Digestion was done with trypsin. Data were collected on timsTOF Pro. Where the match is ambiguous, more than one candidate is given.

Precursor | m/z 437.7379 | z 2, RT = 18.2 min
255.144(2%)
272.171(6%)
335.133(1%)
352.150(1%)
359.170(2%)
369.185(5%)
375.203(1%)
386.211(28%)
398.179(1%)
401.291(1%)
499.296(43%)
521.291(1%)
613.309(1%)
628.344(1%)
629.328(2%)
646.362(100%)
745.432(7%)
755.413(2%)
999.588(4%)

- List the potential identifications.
  EVFLNPR
Probability: 99%

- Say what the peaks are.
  {"255.144": "y2-NH3", "272.171": "y2", "369.185": "y3-NH3", "375.203": "internal FLN", "386.211": "y3", "499.296": "y4", "629.328": "y5-NH3", "646.362": "y5", "745.432": "y6"}